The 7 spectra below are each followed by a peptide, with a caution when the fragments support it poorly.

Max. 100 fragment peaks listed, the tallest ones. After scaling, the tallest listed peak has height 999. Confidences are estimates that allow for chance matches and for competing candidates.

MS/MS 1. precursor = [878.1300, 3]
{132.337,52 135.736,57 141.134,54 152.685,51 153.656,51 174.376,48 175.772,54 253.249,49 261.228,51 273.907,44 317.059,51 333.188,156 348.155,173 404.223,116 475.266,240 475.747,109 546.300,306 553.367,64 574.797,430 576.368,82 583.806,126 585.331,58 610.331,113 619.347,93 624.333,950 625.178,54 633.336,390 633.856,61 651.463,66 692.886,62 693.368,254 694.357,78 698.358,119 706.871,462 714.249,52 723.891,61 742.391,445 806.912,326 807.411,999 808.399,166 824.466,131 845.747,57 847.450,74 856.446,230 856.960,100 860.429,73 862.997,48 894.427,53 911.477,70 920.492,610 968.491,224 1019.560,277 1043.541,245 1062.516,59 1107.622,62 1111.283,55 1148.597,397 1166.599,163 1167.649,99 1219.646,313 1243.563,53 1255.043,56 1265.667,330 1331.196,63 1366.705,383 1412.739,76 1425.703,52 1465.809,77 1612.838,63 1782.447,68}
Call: (itraq8)-TGLTM(ox)SGPTVFAEVLNFAAASAR isolated at M+1, 99%
Modifications: an iTRAQ 8-plex tag on the N-terminus and oxidation on M5 | Chemical formula: C109[13C]7H187N30[15N]O36S | Bond coverage: 15 of 22
Fragment ions: {"333.188": "y3", "348.155": "int(FAE)", "404.223": "y4", "475.266": "y5", "546.300": "y6", "574.797": "y11^2", "576.368": "b3", "610.331": "y12^2", "693.368": "y7", "807.411": "y8", "911.477": "b6", "920.492": "y9", "968.491": "b7", "1019.560": "y10", "1148.597": "y11", "1166.599": "b9", "1219.646": "y12", "1265.667": "b10", "1366.705": "y13", "1412.739": "b11", "1465.809": "y14", "1612.838": "b13"}

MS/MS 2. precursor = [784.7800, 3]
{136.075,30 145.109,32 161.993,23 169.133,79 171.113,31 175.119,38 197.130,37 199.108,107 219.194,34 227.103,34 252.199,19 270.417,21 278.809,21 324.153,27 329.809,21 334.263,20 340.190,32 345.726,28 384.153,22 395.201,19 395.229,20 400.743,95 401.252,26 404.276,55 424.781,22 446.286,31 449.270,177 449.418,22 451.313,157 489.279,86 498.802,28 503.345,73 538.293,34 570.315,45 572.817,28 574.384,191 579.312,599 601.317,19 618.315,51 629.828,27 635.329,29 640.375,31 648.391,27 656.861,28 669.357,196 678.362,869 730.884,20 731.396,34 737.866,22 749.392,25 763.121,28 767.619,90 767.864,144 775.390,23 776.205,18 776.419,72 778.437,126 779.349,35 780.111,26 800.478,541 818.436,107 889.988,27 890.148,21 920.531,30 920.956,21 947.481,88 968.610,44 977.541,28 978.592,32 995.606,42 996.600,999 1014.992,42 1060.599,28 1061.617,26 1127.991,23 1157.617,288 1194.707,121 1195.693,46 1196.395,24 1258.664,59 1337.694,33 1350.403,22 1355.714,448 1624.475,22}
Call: (itraq8)-VVAPEPVPTPLESLQ(deam)SQVR isolated at M+1, 85%
Modifications: an iTRAQ 8-plex tag on the N-terminus and deamidation on Q15 | Chemical formula: C98[13C]7H175N26[15N]O33 | Bond coverage: 13 of 18
Fragment ions: {"169.133": "int(PV-CO)", "171.113": "int(VA)", "175.119": "y1", "197.130": "int(PV)", "199.108": "int(PT)", "227.103": "int(PE)", "324.153": "int(PEP)", "395.229": "int(PVPT)", "404.276": "b1", "489.279": "y4", "503.345": "b2", "570.315": "y10-H2O^2", "574.384": "b3", "579.312": "y10^2", "618.315": "y5", "629.828": "y11^2", "669.357": "y12-H2O^2", "678.362": "y12^2", "731.396": "y6", "776.419": "y14^2", "778.437": "precursor-H2O^3", "800.478": "b5", "818.436": "y7", "947.481": "y8", "968.610": "a7", "978.592": "b7-H2O", "996.600": "b7", "1157.617": "y10", "1194.707": "b9", "1258.664": "y11", "1337.694": "y12-H2O", "1355.714": "y12"}

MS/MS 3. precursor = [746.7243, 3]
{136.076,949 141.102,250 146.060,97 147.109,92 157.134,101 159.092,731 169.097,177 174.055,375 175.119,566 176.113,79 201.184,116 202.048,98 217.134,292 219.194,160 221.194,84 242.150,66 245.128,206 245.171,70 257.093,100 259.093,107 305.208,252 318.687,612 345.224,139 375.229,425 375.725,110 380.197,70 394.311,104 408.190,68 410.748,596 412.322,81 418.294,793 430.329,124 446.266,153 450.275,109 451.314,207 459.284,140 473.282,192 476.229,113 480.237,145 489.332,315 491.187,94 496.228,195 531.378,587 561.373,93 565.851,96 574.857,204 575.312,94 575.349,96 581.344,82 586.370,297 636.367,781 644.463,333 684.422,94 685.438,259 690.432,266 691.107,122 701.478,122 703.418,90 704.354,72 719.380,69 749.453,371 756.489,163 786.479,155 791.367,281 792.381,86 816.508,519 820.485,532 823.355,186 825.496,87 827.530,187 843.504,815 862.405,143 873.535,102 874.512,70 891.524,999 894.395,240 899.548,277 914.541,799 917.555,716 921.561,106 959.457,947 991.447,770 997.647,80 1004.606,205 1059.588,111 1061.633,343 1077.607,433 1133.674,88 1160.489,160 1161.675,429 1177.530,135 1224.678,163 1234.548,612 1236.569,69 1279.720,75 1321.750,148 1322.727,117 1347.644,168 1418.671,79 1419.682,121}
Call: (itraq8)-LAM(ox)LAALGWPASEVW(diox)DR, 55%; alternatively (itraq8)-LAM(ox)LAALGW(diox)PASEVWDR, 30%
The site of the modification is ambiguous.
Fragment ions (first sequence): {"159.092": "immonium W", "175.119": "y1", "242.150": "int(ALG)", "418.294": "b1", "489.332": "b2", "491.187": "y3-NH3", "496.228": "y8^2", "636.367": "b3", "749.453": "b4", "756.489": "b5-CH4SO", "820.485": "b5", "823.355": "y6", "827.530": "b6-CH4SO", "891.524": "b6", "894.395": "y7", "991.447": "y8", "1004.606": "b7", "1061.633": "b8", "1160.489": "y9-NH3", "1177.530": "y9", "1234.548": "y10", "1347.644": "y11", "1418.671": "y12", "1419.682": "y12+i"}

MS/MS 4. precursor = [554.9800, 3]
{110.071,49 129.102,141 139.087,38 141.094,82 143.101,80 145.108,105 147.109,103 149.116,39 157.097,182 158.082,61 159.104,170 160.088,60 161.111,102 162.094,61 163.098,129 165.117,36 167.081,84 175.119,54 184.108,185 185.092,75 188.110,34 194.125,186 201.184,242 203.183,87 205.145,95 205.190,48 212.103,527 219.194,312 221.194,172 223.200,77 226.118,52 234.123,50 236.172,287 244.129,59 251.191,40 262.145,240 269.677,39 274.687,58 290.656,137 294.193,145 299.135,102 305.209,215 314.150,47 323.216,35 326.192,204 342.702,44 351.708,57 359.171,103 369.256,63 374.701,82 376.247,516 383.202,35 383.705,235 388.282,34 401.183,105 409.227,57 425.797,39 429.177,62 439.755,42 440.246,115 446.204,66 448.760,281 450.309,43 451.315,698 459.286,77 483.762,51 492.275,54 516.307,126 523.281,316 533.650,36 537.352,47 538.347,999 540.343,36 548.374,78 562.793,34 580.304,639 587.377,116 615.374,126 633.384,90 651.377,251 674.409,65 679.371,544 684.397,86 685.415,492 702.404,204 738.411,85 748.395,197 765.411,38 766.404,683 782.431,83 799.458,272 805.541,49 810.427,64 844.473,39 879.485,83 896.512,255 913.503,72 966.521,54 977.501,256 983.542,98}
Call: (itraq8)-AM(ox)GVSPNFSK(itraq8) isolated at M+1, 99%
Modifications: an iTRAQ 8-plex tag on the N-terminus, oxidation on M2 and an iTRAQ 8-plex tag on K10 | Chemical formula: C59[13C]14H120N18[15N]2O21S | Bond coverage: 9 of 9
Fragment ions: {"129.102": "int(GV-CO)", "157.097": "int(GV)", "167.081": "int(SP-H2O)", "184.108": "int(PN-CO)", "185.092": "int(SP)", "212.103": "int(PN)", "226.118": "int(GVS-H2O)", "244.129": "int(GVS)", "269.677": "y2^2", "299.135": "int(SPN)", "305.209": "intact tag", "359.171": "int(PNF)", "376.247": "b1", "439.755": "y5-H2O^2", "440.246": "y5-NH3^2", "446.204": "int(SPNF)", "448.760": "y5^2", "451.315": "y1", "459.286": "b2-CH4SO", "483.762": "y6-NH3^2", "492.275": "y6^2", "516.307": "b3-CH4SO", "523.281": "b2", "538.347": "y2", "580.304": "b3", "615.374": "b4-CH4SO", "651.377": "a4", "679.371": "b4", "685.415": "y3", "702.404": "b5-CH4SO", "738.411": "a5", "748.395": "b5-H2O", "766.404": "b5", "782.431": "y4-NH3", "799.458": "y4", "879.485": "y5-NH3", "896.512": "y5", "913.503": "b7-CH4SO", "966.521": "y6-NH3", "977.501": "b7", "983.542": "y6"}

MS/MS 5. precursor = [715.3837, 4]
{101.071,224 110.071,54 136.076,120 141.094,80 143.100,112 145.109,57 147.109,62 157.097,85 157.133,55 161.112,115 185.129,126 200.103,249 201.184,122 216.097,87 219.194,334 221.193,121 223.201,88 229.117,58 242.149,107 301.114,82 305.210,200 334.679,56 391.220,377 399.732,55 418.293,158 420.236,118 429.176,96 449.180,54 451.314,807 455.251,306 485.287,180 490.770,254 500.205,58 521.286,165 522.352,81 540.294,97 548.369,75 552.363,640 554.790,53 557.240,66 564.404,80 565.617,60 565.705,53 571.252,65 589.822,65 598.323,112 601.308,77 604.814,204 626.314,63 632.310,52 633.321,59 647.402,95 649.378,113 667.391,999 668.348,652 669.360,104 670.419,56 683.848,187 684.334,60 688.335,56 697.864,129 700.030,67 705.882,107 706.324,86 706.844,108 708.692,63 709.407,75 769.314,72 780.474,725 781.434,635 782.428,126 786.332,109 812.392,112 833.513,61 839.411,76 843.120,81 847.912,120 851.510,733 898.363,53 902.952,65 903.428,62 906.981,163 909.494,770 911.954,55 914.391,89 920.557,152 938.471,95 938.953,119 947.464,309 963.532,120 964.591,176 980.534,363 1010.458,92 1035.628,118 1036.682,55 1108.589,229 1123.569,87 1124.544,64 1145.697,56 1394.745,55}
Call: (itraq8)-DTFLQAQSQANDAQALALDTK(itraq8) isolated at M+1, 98%
Modifications: an iTRAQ 8-plex tag on the N-terminus and an iTRAQ 8-plex tag on K21 | Chemical formula: C109[13C]14H201N33[15N]2O42 | Bond coverage: 14 of 20
Fragment ions: {"101.071": "immonium Q", "157.133": "int(AL-CO)", "185.129": "int(AL)", "200.103": "int(QA)", "216.097": "int(QS)", "229.117": "int(LD)", "242.149": "int(LQ)", "301.114": "int(AND)", "305.210": "intact tag", "420.236": "b1", "451.314": "y1", "521.286": "b2", "552.363": "y2", "649.378": "y3-H2O", "667.391": "y3", "668.348": "b3", "780.474": "y4", "781.434": "b4", "851.510": "y5", "909.494": "b5", "964.591": "y6", "980.534": "b6", "1035.628": "y7", "1108.589": "b7"}

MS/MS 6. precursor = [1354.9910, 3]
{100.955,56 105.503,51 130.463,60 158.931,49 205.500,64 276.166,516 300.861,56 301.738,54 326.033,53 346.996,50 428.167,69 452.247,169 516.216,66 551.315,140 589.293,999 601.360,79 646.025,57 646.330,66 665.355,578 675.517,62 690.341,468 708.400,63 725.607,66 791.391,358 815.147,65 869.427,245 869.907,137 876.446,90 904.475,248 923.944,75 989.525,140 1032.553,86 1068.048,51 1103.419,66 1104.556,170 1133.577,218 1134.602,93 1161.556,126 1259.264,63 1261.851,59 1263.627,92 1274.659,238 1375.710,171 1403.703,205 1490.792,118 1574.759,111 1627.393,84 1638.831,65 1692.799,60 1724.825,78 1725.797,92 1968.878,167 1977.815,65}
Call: (itraq8)-M(ox)VNPNLDGLEGNYSGLVDESFDLETQLTTPTDTR isolated at M+1, 98%
Modifications: an iTRAQ 8-plex tag on the N-terminus and oxidation on M1 | Chemical formula: C166[13C]7H273N44[15N]O65S | Bond coverage: 18 of 33
Fragment ions: {"276.166": "y2", "452.247": "b1", "551.315": "b2", "589.293": "y5", "601.360": "b3-CH4SO", "665.355": "b3", "690.341": "y6", "791.391": "y7", "876.446": "b5", "904.475": "y8", "989.525": "b6", "1104.556": "b7", "1133.577": "y10", "1274.659": "b9", "1375.710": "y12", "1403.703": "b10", "1574.759": "b12", "1724.825": "y15", "1968.878": "y17"}

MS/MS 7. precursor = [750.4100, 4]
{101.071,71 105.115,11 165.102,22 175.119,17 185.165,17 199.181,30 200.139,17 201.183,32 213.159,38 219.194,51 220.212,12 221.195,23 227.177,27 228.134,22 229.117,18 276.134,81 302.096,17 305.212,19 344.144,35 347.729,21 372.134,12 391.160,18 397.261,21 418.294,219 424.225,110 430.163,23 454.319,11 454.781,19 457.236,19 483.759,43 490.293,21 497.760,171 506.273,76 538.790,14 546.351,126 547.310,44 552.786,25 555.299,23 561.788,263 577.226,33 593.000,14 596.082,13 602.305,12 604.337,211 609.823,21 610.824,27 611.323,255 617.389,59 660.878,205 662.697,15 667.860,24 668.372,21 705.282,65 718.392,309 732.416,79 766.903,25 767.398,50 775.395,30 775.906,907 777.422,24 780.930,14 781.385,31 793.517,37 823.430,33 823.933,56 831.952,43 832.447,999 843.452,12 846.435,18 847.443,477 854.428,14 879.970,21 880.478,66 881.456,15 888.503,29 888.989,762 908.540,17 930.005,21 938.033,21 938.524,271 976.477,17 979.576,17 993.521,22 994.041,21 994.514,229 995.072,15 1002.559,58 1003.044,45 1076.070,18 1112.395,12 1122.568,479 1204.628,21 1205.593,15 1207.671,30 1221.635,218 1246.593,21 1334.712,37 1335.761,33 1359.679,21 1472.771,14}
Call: (itraq8)-IQADDFQVLLDDINNADVSK(itraq8)R isolated at M+1, 99%
Modifications: an iTRAQ 8-plex tag on the N-terminus and an iTRAQ 8-plex tag on K20 | Chemical formula: C116[13C]14H213N35[15N]2O43 | Bond coverage: 19 of 20
Fragment ions: {"101.071": "immonium Q", "175.119": "y1", "185.165": "int(VL-CO)", "200.139": "int(QV-CO)", "213.159": "int(VL)", "228.134": "int(QV)", "229.117": "int(LD)", "276.134": "int(FQ)", "302.096": "int(ADD)", "305.212": "intact tag", "344.144": "int(LDD)", "347.729": "y3^2", "391.160": "int(DFQ)", "397.261": "y4^2", "418.294": "b1", "454.781": "y5^2", "490.293": "y6^2", "546.351": "b2", "547.310": "y7^2", "555.299": "y12^3", "593.000": "y13^3", "604.337": "y8^2", "617.389": "b3", "660.878": "y9^2", "718.392": "y10^2", "732.416": "b4", "766.903": "y11-H2O^2", "767.398": "y11-NH3^2", "775.906": "y11^2", "793.517": "y4", "823.430": "y12-H2O^2", "823.933": "y12-NH3^2", "832.447": "y12^2", "847.443": "b5", "879.970": "y13-H2O^2", "880.478": "y13-NH3^2", "888.989": "y13^2", "908.540": "y5", "930.005": "y14-NH3^2", "938.524": "y14^2", "979.576": "y6", "994.041": "y15-NH3^2", "994.514": "b6", "1002.559": "y15^2", "1076.070": "y16^2", "1122.568": "b7", "1204.628": "b8-NH3", "1207.671": "y8", "1221.635": "b8", "1334.712": "b9"}

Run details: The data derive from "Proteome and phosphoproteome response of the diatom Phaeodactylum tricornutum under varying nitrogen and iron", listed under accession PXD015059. The sample is from Phaeodactylum tricornutum. Proteolytic enzyme: trypsin. Recorded on LTQ Orbitrap Velos.